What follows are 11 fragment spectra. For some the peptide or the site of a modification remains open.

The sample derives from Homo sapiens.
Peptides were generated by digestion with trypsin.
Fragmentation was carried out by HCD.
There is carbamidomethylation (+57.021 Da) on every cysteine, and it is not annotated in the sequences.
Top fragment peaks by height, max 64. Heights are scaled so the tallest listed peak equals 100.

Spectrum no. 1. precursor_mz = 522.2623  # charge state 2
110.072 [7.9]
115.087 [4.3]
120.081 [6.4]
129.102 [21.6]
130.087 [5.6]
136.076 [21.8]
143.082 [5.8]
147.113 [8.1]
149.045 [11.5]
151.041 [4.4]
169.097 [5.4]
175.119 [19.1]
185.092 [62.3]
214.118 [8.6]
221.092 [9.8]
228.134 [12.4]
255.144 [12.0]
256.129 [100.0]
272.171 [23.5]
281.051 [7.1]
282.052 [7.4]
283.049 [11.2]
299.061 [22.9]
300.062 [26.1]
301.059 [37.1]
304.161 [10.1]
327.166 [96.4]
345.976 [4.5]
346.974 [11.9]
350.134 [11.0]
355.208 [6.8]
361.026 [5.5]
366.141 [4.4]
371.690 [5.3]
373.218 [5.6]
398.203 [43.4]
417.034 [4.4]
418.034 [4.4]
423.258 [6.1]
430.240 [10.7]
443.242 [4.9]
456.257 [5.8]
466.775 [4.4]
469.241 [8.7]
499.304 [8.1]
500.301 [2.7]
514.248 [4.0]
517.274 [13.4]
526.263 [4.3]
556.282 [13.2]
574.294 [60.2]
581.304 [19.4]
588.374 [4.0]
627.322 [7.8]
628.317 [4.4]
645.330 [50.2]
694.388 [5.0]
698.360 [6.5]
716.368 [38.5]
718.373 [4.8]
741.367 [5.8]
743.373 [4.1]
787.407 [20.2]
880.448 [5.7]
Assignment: (+43.01)-AAAAAAGSGTPR
Probability: 99%
Marked peaks: 175.12 is y1, 214.12 is int AAA, 255.14 is y2-NH3, 256.13 is int GTP, 272.17 is y2, 355.21 is y3-H2O, 373.22 is y3, 430.24 is y4, 517.27 is y5, 556.28 is y6-H2O, 574.29 is y6, 627.32 is y7-H2O, 645.33 is y7, 698.36 is y8-H2O, 716.37 is y8, 787.41 is y9

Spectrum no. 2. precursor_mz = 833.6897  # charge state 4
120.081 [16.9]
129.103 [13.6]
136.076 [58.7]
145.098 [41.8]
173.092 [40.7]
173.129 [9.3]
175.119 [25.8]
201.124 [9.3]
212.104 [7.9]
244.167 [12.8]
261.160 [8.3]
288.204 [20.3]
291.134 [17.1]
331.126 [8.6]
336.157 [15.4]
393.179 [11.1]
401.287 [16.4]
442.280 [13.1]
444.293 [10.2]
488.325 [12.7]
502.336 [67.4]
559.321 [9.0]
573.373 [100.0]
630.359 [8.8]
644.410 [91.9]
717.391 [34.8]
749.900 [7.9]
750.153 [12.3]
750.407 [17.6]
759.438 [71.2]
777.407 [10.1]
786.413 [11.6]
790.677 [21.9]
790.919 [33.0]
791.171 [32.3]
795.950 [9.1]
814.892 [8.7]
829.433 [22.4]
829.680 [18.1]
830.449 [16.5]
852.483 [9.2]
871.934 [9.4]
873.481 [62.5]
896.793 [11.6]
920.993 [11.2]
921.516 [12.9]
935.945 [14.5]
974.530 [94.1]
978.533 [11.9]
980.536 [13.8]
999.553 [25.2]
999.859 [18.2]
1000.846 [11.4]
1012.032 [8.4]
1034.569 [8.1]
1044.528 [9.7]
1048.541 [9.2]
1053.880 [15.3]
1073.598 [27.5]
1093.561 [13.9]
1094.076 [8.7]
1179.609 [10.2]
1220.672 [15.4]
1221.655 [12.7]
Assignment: TAYGPNGMNKMVINHLEKLFVTNDAATILR
Probability: 99%
Marked peaks: 120.08 is imm(F), 136.08 is imm(Y), 145.10 is a2, 173.09 is b2, 173.13 is int VT-CO, 175.12 is y1, 201.12 is int VT, 212.10 is int PN, 261.16 is int LF, 288.20 is y2, 331.13 is int TND, 336.16 is b3, 393.18 is b4, 401.29 is y3, 488.33 is int KLFV, 502.34 is y4, 573.37 is y5, 644.41 is y6, 749.90 is y27^4, 750.15 is y27^4 iso1, 750.41 is y27^4 iso2, 759.44 is y7, 795.95 is y14^2, 814.89 is b15^2, 829.43 is precursor-NH3^4, 829.68 is precursor-NH3^4 iso1, 852.48 is y15^2, 873.48 is y8, 896.79 is b24^3, 935.95 is b17^2, 974.53 is y9, 980.54 is y26^3, 1053.88 is y28^3, 1073.60 is y10, 1179.61 is b21^2, 1220.67 is y11

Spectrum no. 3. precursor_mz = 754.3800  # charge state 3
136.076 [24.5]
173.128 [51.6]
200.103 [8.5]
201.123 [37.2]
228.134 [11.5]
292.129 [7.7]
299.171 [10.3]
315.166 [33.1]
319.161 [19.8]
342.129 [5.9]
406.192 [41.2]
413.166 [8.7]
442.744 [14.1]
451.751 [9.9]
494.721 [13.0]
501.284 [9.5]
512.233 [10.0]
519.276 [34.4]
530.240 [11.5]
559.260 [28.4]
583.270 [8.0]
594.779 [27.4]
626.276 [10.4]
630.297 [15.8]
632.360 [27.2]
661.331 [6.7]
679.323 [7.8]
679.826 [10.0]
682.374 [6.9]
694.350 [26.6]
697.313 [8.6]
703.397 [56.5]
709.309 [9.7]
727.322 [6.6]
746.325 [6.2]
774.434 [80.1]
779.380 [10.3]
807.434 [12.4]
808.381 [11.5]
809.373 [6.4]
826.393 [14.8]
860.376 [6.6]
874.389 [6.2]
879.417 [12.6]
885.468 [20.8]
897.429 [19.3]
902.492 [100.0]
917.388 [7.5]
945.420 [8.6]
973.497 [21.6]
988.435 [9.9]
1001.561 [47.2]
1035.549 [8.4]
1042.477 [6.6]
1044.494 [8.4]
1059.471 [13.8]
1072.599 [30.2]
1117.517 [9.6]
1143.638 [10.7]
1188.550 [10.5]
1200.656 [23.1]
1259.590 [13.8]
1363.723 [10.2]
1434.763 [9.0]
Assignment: SINPDEAVAYGAAVQAAILSGDK selected as M+1
Probability: 90%
Marked peaks: 136.08 is imm(Y), 173.13 is a2, 200.10 is int QA, 201.12 is b2, 228.13 is int IN, 292.13 is int AYG, 299.17 is int AVQ, 315.17 is b3, 319.16 is y3, 342.13 is int PDE, 406.19 is y4, 413.17 is int PDEA, 442.74 is y9-H2O^2, 451.75 is y9^2, 501.28 is y10^2, 512.23 is int PDEAV, 519.28 is y5, 583.27 is int PDEAVA, 632.36 is y6, 703.40 is y7, 709.31 is b7-H2O, 727.32 is b7, 774.43 is y8, 808.38 is b8-H2O, 809.37 is b8-NH3, 826.39 is b8, 879.42 is b9-H2O, 885.47 is y9-NH3, 897.43 is b9, 902.49 is y9, 973.50 is y20^2, 1001.56 is y10, 1042.48 is b10-H2O, 1072.60 is y11, 1117.52 is b11, 1143.64 is y12, 1188.55 is b12, 1200.66 is y13, 1259.59 is b13, 1363.72 is y14, 1434.76 is y15

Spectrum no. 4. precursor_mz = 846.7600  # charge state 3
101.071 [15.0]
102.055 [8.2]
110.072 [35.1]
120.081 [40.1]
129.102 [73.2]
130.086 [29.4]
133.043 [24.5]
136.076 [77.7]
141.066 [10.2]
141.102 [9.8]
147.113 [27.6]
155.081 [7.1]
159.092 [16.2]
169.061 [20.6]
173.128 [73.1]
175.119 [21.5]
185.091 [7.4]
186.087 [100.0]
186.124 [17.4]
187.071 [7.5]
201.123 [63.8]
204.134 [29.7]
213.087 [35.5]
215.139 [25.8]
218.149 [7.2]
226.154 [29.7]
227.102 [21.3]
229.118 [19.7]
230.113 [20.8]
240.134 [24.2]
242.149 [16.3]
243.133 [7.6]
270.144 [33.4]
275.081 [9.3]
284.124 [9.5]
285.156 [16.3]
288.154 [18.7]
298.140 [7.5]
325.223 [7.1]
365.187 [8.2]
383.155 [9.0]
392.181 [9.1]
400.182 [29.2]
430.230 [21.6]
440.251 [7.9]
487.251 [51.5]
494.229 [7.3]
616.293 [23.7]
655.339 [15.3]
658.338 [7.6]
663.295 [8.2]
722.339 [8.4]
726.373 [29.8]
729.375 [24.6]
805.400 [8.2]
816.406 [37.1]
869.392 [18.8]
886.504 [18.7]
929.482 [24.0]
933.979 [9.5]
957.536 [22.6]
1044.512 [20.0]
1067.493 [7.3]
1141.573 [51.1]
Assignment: ANVDISAPKVDTNAPDLSLEGPEGK selected as M+1
Probability: 50%
Other candidates: ANVDISAPKVDTN(+0.98)APDLSLEGPEGK 40%
The 1 Da shift has two readings: isotope or deamidation.
Marked peaks (first sequence): 102.06 is imm(E), 129.10 is y1-H2O, 130.09 is y1-NH3, 147.11 is y1, 169.06 is b2-NH3, 186.09 is b2, 186.12 is y2-H2O, 204.13 is y2, 284.12 is int APD, 285.16 is b3, 325.22 is int PKV, 365.19 is y7^2, 383.16 is b4-NH3, 400.18 is b4, 430.23 is y4, 440.25 is int PKVD, 487.25 is y5, 616.29 is y6, 655.34 is int PKVDTN, 729.38 is y7, 816.41 is y8, 929.48 is y9, 933.98 is y18^2, 1044.51 is y10, 1141.57 is y11

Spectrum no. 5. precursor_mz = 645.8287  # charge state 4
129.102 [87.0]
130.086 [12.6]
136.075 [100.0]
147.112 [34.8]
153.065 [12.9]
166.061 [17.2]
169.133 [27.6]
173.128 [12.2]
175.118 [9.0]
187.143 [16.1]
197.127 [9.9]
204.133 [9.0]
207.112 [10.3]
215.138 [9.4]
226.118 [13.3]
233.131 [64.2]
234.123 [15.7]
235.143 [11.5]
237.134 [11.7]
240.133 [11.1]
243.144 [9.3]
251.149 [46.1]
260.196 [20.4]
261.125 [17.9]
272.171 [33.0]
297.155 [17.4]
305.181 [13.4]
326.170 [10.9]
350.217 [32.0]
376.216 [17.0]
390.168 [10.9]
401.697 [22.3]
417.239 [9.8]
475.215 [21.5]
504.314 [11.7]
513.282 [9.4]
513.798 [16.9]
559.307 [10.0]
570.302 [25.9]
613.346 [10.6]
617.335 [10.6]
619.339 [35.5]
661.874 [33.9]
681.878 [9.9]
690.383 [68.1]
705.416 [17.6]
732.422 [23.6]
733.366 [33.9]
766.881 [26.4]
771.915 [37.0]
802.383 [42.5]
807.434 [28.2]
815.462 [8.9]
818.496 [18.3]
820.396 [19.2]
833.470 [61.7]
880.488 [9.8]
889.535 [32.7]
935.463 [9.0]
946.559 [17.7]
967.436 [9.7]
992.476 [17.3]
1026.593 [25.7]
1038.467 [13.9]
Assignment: IHVYGYSM(+15.99)AYGPAQHAISTEKIK
Probability: 99%
Marked peaks: 129.10 is y1-H2O, 130.09 is y1-NH3, 136.08 is imm(Y), 147.11 is y1, 226.12 is int GPA, 237.13 is int HV, 251.15 is b2, 260.20 is y2, 297.16 is int PAQ, 350.22 is b3, 401.70 is b7-H2O^2, 475.22 is b8-H2O^2, 513.28 is b4, 513.80 is y9^2, 570.30 is b5, 613.35 is y11^2, 661.87 is y12^2, 690.38 is y13^2, 705.42 is y6, 733.37 is b6, 771.92 is y14^2, 802.38 is b7-H2O, 807.43 is y15^2, 818.50 is y7, 820.40 is b7, 889.54 is y8, 967.44 is b8, 1026.59 is y9, 1038.47 is b9
Probable co-eluting peptide: M(+15.99)IESLTKDKVQAGDVITIDKATGK, 4+, precursor 645.10. Ions: 204.13 is y2, 261.13 is b2, 305.18 is y3, 376.22 is y4, 390.17 is b3, 504.31 is y5, 619.34 is y6, 732.42 is y7, 833.47 is y8, 946.56 is y9

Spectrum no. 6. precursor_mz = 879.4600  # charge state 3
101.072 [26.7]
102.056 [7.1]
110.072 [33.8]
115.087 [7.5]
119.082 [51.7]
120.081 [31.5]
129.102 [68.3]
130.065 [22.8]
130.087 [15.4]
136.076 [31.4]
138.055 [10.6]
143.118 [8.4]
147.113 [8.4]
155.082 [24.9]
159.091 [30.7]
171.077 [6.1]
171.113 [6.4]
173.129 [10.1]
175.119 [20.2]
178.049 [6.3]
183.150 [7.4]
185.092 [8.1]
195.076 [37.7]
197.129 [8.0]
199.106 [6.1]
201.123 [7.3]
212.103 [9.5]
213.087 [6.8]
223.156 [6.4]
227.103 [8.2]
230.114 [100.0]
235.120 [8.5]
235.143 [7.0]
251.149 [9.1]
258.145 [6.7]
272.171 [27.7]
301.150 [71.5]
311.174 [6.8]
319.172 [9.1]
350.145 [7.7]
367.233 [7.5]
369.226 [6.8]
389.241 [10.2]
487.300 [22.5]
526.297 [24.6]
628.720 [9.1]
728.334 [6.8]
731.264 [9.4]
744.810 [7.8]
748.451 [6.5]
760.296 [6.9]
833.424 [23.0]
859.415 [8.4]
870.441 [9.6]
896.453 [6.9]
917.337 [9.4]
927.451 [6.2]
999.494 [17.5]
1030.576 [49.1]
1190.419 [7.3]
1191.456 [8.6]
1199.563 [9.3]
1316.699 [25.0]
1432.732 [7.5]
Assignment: TQAVLTVQEPHDGTQPWFISKPR selected as M+1
Probability: 90%
Marked peaks: 101.07 is imm(Q), 102.06 is imm(E), 110.07 is imm(H), 120.08 is imm(F), 143.12 is int AV-CO, 159.09 is imm(W), 171.11 is int AV, 173.13 is int TV-CO, 175.12 is y1, 199.11 is int EP-CO, 201.12 is int TV, 212.10 is b2-H2O, 213.09 is b2-NH3, 227.10 is int EP, 230.11 is b2, 235.12 is int PH, 235.14 is y4-H2O^2, 272.17 is y2, 301.15 is b3, 350.15 is int PHD, 487.30 is y4, 833.42 is y14^2, 1030.58 is y8, 1316.70 is y11

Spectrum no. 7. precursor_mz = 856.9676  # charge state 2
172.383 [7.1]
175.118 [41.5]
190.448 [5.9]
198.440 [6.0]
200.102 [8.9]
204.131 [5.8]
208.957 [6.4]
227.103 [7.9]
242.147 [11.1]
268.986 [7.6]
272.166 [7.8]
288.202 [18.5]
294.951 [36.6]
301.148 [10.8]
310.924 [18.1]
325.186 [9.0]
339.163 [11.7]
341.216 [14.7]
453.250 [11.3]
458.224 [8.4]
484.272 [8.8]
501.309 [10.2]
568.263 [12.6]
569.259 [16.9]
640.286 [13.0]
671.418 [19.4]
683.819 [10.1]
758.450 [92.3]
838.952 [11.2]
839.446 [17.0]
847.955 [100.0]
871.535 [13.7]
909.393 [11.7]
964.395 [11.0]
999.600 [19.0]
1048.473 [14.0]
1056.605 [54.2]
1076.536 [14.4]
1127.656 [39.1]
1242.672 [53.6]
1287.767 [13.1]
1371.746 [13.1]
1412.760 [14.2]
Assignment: QATK(+42.01)DAGQISGLNVLR
Probability: 75%
Other candidates: (+42.01)-QATKDAGQISGLNVLR 25%
The doubt is over which residue is modified.
Marked peaks (first sequence): 175.12 is y1, 200.10 is b2, 242.15 is int QI, 288.20 is y2, 301.15 is b3, 453.25 is b4-H2O, 458.22 is int ATK(+42.01)D, 501.31 is y4, 568.26 is b5-H2O, 569.26 is b5-NH3, 640.29 is b6-NH3, 671.42 is y6, 758.45 is y7, 847.96 is precursor-H2O^2, 871.54 is y8, 999.60 is y9, 1056.61 is y10, 1127.66 is y11, 1242.67 is y12, 1412.76 is y13

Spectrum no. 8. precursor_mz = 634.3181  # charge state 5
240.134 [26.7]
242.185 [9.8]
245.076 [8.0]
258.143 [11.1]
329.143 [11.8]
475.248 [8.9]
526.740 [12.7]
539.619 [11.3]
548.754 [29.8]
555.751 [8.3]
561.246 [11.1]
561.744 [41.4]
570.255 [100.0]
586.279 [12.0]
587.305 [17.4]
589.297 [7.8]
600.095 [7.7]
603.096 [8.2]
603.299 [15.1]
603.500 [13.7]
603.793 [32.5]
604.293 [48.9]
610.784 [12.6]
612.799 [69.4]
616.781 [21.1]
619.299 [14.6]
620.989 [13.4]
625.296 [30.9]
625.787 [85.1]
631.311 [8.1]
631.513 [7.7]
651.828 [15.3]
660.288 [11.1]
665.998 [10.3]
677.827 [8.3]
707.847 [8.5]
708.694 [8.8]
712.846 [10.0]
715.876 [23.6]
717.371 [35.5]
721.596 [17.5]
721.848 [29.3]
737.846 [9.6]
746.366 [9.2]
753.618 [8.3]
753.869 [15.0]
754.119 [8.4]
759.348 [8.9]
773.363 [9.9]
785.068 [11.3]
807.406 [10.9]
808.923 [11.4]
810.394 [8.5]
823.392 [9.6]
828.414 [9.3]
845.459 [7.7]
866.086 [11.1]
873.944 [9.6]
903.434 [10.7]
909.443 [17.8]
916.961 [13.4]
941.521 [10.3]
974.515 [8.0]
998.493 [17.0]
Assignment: (+43.01)-LKGTEDEVEKYSESVKEAQEKLEQAEK
Probability: 98%
Marked peaks: 258.14 is y2-H2O, 329.14 is int EAQ, 475.25 is y4, 539.62 is y14^3, 586.28 is y5-H2O, 587.31 is y10^2, 603.10 is y26^5, 603.30 is y26^5 iso1, 603.50 is y26^5 iso2, 604.29 is y5, 651.83 is y11^2, 666.00 is y17^3, 708.69 is y18^3, 715.88 is y12^2, 717.37 is y6, 808.92 is y14^2, 845.46 is y7, 866.09 is y22^3, 916.96 is y16^2, 974.52 is y8, 998.49 is y17^2

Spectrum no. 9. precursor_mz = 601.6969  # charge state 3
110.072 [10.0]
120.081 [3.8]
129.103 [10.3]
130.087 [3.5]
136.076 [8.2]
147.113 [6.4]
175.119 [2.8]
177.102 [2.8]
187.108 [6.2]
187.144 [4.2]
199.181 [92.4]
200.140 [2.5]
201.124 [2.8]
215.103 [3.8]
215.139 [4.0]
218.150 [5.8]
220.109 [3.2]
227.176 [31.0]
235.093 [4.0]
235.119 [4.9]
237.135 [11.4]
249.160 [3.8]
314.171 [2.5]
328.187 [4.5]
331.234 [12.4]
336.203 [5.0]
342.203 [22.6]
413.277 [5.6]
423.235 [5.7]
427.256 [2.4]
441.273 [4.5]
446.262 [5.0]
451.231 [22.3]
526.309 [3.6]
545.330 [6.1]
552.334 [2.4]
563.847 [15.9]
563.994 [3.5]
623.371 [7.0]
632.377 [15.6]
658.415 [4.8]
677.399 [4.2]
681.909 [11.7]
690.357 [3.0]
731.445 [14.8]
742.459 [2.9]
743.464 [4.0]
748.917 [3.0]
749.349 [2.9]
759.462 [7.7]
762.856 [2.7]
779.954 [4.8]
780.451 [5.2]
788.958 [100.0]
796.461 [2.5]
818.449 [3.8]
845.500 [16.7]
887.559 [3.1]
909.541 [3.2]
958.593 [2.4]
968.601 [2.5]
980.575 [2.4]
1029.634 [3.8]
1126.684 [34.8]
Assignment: LLDVVHPAAKTLVDIAK
Probability: 99%
Marked peaks: 110.07 is imm(H), 129.10 is y1-H2O, 130.09 is y1-NH3, 147.11 is y1, 187.11 is int DV-CO, 187.14 is int TL-CO, 199.18 is a2, 200.14 is y2-H2O, 201.12 is y2-NH3, 215.10 is int DV, 215.14 is int TL, 218.15 is y2, 227.18 is b2, 235.12 is int HP, 237.14 is int VH, 314.17 is int DVV, 328.19 is int LDV, 331.23 is y3, 336.20 is int VVH, 342.20 is b3, 413.28 is a4, 427.26 is int LDVV, 441.27 is b4, 446.26 is y4, 451.23 is int DVVH, 526.31 is y15^3, 545.33 is y5, 563.85 is y11^2, 623.37 is y12-H2O^2, 632.38 is y12^2, 658.42 is y6, 677.40 is b6, 681.91 is y13^2, 731.45 is y14^2, 759.46 is y7, 779.95 is y15-H2O^2, 780.45 is y15-NH3^2, 788.96 is y15^2, 887.56 is y8, 958.59 is y9, 1029.63 is y10, 1126.68 is y11

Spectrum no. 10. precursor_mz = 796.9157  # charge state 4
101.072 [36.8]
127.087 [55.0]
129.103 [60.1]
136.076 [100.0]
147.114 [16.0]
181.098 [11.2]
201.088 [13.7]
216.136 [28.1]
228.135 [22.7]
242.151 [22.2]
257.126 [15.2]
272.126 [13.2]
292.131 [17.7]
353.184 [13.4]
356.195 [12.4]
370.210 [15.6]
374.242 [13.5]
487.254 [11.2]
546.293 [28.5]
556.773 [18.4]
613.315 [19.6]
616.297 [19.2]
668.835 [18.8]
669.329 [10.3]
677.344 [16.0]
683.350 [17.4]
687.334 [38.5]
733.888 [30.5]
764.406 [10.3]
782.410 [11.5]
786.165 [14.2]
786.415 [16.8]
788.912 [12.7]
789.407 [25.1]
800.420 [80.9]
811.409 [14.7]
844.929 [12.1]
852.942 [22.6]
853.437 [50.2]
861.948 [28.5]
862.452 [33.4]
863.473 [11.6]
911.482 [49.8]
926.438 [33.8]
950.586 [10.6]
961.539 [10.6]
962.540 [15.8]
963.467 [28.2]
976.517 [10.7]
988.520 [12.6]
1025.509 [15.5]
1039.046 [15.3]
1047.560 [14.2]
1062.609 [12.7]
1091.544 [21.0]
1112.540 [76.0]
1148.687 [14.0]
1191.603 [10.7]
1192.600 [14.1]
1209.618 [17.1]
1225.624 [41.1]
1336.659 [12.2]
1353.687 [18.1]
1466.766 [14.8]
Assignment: SKAEAEALYQTK(+43.01)VQQLQISVDQHGDNLK
Probability: 99%
Marked peaks: 101.07 is imm(Q), 129.10 is y1-H2O, 136.08 is imm(Y), 147.11 is y1, 201.09 is int AE, 216.14 is b2, 228.14 is int VQ, 242.15 is int QL, 257.13 is int QQ, 272.13 is int AEA, 292.13 is int YQ, 356.20 is int VQQ, 370.21 is int QQL, 374.24 is y3, 487.25 is b5, 546.29 is y5, 556.77 is y10^2, 613.32 is y11^2, 616.30 is b6, 668.84 is y12-NH3^2, 669.33 is b7-H2O, 677.34 is y12^2, 683.35 is y6, 687.33 is b7, 733.89 is y13^2, 782.41 is b8-H2O, 788.91 is y14-H2O^2, 789.41 is y14-NH3^2, 800.42 is b8, 811.41 is y7, 852.94 is y15-H2O^2, 853.44 is y15-NH3^2, 861.95 is y15^2, 862.45 is y15^2 iso1, 911.48 is y16^2, 926.44 is y8, 988.52 is y17-NH3^2, 1025.51 is y9, 1039.05 is y18-NH3^2, 1047.56 is y18^2, 1091.54 is b10, 1112.54 is y10, 1192.60 is b11, 1225.62 is y11, 1336.66 is y12-NH3, 1353.69 is y12, 1466.77 is y13

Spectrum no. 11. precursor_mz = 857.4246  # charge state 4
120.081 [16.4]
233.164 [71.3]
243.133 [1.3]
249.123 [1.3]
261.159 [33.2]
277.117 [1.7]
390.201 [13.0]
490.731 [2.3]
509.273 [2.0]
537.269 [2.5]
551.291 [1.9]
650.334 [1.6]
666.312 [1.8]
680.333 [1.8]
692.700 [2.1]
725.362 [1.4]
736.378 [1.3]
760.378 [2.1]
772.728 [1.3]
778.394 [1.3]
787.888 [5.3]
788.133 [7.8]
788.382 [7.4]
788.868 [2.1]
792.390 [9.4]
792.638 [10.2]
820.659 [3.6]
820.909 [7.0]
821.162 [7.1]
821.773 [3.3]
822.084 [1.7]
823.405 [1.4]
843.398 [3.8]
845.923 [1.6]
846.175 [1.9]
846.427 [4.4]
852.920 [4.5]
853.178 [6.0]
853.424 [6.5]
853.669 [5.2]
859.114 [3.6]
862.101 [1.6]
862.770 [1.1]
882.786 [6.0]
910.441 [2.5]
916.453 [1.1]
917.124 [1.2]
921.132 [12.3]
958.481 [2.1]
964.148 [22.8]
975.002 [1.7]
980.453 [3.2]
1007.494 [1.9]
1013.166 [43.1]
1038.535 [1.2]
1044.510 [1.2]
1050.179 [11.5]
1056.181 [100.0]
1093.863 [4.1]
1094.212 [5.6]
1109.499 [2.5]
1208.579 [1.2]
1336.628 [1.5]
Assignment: FIEFEDALEQEKKELQIQVEHYEFQTR
Probability: 99%
Marked peaks: 120.08 is imm(F), 233.16 is a2, 243.13 is int IE, 249.12 is int EF-CO, 261.16 is b2, 277.12 is int EF, 390.20 is b3, 490.73 is y7^2, 509.27 is a4, 537.27 is b4, 551.29 is y4, 666.31 is b5, 680.33 is y5, 692.70 is y16^3, 725.36 is y11^2, 778.39 is y18^3, 792.39 is y25^4, 792.64 is y25^4 iso1, 820.66 is y26^4, 820.91 is y26^4 iso1, 821.16 is y26^4 iso2, 843.40 is y6, 845.92 is y13^2, 852.92 is precursor-H2O^4, 853.18 is precursor-NH3^4, 853.42 is precursor-NH3^4 iso1, 853.67 is precursor-NH3^4 iso2, 859.11 is y20^3, 862.10 is b21^3, 882.79 is y21^3, 910.44 is y14^2, 916.45 is b22^3, 921.13 is y22^3, 964.15 is y23^3, 980.45 is y7, 1013.17 is y24^3, 1038.54 is y16^2, 1056.18 is y25^3, 1093.86 is y26^3, 1109.50 is y8, 1208.58 is y9, 1336.63 is y10